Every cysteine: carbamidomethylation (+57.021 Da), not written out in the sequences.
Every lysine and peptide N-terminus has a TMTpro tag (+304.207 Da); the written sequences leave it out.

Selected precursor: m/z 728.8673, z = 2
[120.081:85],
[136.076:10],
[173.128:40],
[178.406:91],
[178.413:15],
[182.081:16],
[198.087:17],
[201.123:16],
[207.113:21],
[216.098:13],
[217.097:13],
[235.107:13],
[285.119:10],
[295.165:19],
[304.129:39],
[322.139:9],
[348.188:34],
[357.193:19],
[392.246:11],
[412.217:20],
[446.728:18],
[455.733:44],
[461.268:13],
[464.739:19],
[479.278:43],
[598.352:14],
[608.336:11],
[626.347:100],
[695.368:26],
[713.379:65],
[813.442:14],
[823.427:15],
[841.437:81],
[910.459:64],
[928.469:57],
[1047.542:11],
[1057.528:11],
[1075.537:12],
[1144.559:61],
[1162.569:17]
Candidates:
- SSFSQSFSLY - secure
PTMs: only the fixed ones
Calculated monoisotopic mass: 1455.7207 Da
Mass error: -0.4 ppm
Matched intensity: 77%
Backbone bonds with an ion: 9 of 9
Peaks accounted for:
626.35: b3
120.08: immonium F
841.44: b5
713.38: b4
910.46: b6-18
1144.56: b8-18
928.47: b6
479.28: b2
173.13: internal SL-28
304.13: internal SFS-18
695.37: b4-18
207.11: internal SF-28
295.17: y2
198.09: internal SQ-18
1162.57: b8
201.12: internal SL
182.08: y1
823.43: b5-18
598.35: a3
813.44: a5
217.10: internal SF-18
235.11: internal SF
216.10: internal SQ
461.27: b2-18
1075.54: b7
608.34: b3-18
1057.53: b7-18
392.25: b1
1047.54: a7
136.08: immonium Y
322.14: internal SFS

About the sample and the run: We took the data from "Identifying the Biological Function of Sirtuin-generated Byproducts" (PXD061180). Derived from Homo sapiens. Experimental condition: strain: HCT116; material: cell lysate; extract: soluble fraction after 48-58 °C heat gradient; multiplexed treatments: water control, O-acetyl-ADP-ribose, ADP-ribose, nicotinamide, NAD, AMP (1 mM each). Enzymatic digestion was performed using trypsin. How were the spectra acquired? On Orbitrap Fusion Lumos, using HCD.